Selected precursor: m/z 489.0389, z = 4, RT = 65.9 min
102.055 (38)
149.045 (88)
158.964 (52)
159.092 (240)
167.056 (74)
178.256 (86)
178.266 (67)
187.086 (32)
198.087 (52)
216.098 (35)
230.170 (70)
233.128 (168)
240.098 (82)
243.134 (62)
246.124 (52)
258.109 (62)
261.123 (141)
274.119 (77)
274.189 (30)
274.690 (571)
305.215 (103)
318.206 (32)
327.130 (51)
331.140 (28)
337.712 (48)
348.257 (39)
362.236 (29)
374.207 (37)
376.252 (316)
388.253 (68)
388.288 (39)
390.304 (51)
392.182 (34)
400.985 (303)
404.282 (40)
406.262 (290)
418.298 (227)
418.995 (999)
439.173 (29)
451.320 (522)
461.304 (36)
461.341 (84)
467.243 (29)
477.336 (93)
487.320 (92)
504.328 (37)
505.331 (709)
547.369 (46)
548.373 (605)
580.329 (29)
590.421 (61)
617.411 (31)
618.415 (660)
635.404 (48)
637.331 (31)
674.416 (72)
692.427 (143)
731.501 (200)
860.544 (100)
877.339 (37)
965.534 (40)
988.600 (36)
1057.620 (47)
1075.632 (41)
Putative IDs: {"(+304.21)-TVIIEQSWGSPK(+304.21)": 0.99}
Formula: C77[13C]14H147N17[15N]4O25
Calculated mass: 1952.1228 Da
Precursor error: +1.9 ppm
Matched intensity: 60%
Backbone bonds with an ion: 11 of 11
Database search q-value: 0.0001
Protein match: 60 kDa heat shock protein, mitochondrial (Hspd1, P63038)
Species: Mus musculus
Precursor neutral mass: 1952.126 Da
Order not shown by the fragments: none
Peak labels: 102.055 immonium E | 159.092 immonium W | 198.087 internal-QS-H2O | 216.098 internal-QS | 240.098 internal-EQ-H2O | 243.134 internal-IE | 246.124 internal-SW-CO | 258.109 internal-EQ | 274.119 internal-SW | 274.690 y2^2 | 305.215 tag ion | 318.206 y3^2 | 331.140 internal-SWG | 337.712 y4-H2O^2 | 406.262 b1 | 451.320 y1 | 477.336 a2 | 487.320 b2-H2O | 505.331 b2 | 548.373 y2 | 590.421 a3 | 618.415 b3 | 635.404 y3 | 674.416 y4-H2O | 692.427 y4 | 731.501 b4 | 860.544 b5 | 965.534 y6 | 988.600 b6 | 1057.620 b7-H2O | 1075.632 b7

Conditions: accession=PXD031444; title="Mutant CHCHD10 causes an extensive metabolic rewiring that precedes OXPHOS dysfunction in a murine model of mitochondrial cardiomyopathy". Organism of origin: Mus musculus. The sample: material: heart. The proteins underwent trypsin digestion. MS instrument: Orbitrap Fusion Lumos | fragmentation: HCD.